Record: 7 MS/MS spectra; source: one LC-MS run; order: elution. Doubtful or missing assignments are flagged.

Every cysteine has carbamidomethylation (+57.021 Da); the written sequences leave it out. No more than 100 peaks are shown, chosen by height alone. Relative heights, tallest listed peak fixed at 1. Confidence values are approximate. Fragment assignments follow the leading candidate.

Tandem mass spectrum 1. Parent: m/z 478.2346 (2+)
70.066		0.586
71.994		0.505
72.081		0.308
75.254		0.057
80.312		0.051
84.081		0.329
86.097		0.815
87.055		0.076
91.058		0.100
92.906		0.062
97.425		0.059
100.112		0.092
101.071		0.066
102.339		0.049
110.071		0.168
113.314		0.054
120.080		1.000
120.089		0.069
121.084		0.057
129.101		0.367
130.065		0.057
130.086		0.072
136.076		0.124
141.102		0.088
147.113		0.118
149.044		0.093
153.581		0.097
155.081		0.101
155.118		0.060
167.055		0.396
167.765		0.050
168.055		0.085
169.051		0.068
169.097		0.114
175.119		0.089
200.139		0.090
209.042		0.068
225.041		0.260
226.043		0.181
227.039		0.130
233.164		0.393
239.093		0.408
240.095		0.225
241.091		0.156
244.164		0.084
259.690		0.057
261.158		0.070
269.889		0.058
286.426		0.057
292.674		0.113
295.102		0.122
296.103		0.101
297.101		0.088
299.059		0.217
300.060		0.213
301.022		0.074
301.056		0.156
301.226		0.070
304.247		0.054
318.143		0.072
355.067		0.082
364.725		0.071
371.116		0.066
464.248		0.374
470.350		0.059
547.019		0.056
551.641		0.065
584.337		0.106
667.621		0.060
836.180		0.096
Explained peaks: no assignments
Peptide call: not identified

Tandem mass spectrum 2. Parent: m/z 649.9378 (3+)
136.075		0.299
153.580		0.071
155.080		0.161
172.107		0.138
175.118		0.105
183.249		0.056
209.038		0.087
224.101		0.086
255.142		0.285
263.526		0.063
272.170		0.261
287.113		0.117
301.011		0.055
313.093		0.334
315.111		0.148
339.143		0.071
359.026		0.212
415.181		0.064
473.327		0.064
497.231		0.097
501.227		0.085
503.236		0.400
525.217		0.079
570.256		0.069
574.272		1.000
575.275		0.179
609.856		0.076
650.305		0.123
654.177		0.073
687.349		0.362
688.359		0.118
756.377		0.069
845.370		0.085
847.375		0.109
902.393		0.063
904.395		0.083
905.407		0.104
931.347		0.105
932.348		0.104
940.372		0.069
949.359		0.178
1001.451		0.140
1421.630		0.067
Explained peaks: no assignments
Peptide call: none found

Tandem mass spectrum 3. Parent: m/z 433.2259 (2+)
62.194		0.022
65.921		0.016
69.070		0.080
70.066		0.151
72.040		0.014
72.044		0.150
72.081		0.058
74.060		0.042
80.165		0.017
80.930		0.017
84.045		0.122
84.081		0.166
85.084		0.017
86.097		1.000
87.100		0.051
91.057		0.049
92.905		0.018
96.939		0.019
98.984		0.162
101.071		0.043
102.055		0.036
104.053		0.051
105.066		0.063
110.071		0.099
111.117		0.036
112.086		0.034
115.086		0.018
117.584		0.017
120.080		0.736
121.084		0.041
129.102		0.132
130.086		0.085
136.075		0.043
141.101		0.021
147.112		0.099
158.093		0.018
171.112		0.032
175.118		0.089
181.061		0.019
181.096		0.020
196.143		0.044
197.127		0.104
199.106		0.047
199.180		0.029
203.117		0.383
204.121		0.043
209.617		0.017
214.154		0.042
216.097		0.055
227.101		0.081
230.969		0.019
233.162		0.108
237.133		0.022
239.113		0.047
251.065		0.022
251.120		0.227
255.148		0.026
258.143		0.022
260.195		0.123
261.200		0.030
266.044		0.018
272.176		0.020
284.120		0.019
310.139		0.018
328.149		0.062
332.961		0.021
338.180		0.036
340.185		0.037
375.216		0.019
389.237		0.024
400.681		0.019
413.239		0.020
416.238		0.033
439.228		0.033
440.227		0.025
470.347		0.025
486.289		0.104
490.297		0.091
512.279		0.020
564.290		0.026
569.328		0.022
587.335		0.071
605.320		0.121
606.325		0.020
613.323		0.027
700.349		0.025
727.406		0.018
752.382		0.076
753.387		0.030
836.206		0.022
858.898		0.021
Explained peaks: Imm-P at 70.066; Imm-T at 74.060; Imm-E-H2O at 84.045; Imm-K-NH3 at 84.081; Imm-K-NH3+i at 85.084; Imm-L/I at 86.097; Imm-L/I+i at 87.100; Imm-E at 102.055; Imm-M at 104.053; Imm-F at 120.080; Imm-F+i at 121.084; y1-H2O at 129.102; y1-NH3 at 130.086; y1 at 147.112; internal-TP-CO at 171.112; internal-TP-H2O at 181.096; internal-TP at 199.106; internal-PE at 227.101; a2 at 251.120; y2 at 260.195; y2+i at 261.200; internal-TPE-H2O at 310.139; internal-TPE at 328.149; internal-PEL at 340.185; y3 at 389.237; y4 at 486.289; y5-H2O at 569.328; y5 at 587.335
Peptide call: FMTPELK
Probability correct: 85%
Close rivals: something else [15%]
Formula: C40H64N8O11S
Calculated mass: 864.4415 Da
Matched intensity: 56%
Protein: DNA mismatch repair protein MutS (mutS, A0A0K2GIR2)
Position in protein: 519-525
Stretches of unproven order: F1-M2

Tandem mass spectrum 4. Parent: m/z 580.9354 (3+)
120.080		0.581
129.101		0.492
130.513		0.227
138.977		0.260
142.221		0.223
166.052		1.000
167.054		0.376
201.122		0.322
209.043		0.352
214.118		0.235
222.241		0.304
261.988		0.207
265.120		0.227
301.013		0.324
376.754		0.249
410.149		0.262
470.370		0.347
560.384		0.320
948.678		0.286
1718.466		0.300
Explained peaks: no assignments
Peptide call: not identified

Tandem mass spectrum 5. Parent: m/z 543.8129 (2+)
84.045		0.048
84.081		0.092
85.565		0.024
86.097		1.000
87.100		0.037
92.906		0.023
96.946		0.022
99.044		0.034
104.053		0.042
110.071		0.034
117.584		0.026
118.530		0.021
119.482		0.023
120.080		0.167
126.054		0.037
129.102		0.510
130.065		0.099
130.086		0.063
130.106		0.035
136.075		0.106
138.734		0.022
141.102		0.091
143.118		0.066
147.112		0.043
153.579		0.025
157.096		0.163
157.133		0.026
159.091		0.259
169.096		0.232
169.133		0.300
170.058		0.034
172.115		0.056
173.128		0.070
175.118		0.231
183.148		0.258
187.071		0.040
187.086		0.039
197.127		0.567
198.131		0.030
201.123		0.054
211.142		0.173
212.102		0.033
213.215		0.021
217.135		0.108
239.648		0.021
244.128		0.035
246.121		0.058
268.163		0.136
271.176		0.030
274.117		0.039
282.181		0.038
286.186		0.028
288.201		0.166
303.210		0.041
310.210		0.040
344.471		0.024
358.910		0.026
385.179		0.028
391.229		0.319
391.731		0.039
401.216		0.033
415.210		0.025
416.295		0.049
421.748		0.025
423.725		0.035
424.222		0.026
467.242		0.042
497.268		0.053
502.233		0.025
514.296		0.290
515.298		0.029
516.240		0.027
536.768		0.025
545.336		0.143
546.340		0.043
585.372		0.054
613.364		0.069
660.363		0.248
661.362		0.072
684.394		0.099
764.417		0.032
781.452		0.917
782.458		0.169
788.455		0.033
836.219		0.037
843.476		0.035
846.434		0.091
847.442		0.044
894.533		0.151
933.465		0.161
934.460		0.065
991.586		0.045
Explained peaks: no assignments
Peptide call: no reliable match

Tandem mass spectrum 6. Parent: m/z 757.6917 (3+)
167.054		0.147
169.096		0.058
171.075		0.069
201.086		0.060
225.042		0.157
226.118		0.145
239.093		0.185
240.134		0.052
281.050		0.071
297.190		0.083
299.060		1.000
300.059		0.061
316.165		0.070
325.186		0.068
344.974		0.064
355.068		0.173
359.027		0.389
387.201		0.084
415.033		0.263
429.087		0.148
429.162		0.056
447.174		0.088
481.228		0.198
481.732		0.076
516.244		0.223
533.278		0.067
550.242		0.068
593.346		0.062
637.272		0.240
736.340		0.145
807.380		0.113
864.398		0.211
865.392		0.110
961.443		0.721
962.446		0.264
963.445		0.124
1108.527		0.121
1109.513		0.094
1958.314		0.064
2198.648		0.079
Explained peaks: no assignments
Peptide call: no reliable match

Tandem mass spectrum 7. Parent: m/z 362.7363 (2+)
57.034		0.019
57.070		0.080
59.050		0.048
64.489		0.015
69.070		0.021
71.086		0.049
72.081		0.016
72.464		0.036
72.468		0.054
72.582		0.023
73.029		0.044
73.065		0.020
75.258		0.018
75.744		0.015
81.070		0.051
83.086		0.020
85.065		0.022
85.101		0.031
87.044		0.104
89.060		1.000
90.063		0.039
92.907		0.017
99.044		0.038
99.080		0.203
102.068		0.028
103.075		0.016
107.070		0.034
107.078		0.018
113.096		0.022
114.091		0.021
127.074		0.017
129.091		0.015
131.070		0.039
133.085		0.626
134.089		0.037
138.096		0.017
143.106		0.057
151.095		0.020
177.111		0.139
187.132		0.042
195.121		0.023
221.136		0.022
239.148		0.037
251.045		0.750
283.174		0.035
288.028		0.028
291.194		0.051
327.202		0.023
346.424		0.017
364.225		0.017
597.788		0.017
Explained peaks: no assignments
Peptide call: not identified

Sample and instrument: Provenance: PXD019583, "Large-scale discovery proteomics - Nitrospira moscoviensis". Organism(s): Nitrospira moscoviensis. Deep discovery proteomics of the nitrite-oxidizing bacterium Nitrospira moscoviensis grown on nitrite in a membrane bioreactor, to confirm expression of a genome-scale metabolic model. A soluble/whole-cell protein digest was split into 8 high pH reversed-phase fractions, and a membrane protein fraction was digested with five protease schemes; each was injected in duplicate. Sample details: run type: fraction series; strain: M-1; genome: NZ_CP011801.1; material: cells; medium: NOB mineral salts medium with nitrite; setting: membrane bioreactor, steady state; extract: soluble protein fraction, high pH reversed-phase fractionated; fraction: high pH fraction 5. The proteins were cleaved with trypsin. Source instrument: Q Exactive.